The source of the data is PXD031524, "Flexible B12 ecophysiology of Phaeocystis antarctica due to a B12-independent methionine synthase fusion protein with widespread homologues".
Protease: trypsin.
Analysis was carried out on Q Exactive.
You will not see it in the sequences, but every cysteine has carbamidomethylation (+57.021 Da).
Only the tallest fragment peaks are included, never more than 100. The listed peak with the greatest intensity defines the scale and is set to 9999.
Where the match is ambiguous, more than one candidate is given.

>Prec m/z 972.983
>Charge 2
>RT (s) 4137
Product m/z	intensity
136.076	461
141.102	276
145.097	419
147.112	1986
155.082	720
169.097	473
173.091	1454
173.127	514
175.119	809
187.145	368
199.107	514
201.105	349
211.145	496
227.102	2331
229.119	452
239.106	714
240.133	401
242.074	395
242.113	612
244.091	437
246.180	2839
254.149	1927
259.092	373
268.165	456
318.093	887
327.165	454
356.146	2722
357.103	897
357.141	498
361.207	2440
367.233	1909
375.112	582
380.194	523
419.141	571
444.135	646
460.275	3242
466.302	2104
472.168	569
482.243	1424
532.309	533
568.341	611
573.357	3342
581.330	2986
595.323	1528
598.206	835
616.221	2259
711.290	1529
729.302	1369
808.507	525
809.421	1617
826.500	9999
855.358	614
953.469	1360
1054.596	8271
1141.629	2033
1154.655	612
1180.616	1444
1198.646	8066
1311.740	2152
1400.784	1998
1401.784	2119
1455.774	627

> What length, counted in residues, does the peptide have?
It contains 20 residues.

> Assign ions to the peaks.
y1 +K at 147.112, y2 +V at 246.180, y3 +D at 361.207, y4 +V at 460.275, y5 +I at 573.357, y8 +PGV at 826.500, y10 +PM at 1054.596, y11 +S at 1141.629, y12 +G at 1198.646, y13 +I at 1311.740, y15 +GS at 1455.774, b2 +AT at 173.091, b2-H2O at 155.082, b3-H2O at 242.113, b4-H2O at 357.141, b5-H2O at 472.168, b7-H2O at 616.221, b8-H2O at 729.302, a2 at 145.097, int. PGV at 254.149, int. SDD at 318.093, int. PGVI at 367.233, int. SDDG at 375.112, int. TSDD at 419.141, int. PGVIV at 466.302, int. PMPGV at 482.243, int. PGVIVD at 581.330, int. PMPGVI at 595.323

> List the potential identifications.
ATSDDGSIGSPMPGVIVDVK - near certain, 99%

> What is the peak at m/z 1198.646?
m/z: 1198.646 | Ion: y12 | Description: the last 12 residues (GSPMPGVIVDVK), charge 1+

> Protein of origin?
Pyruvate carboxylase (PANT1444_LOCUS3709, A0A7S0HFK9), residues 1131 to 1150; it is shared, with other genes numbering 2.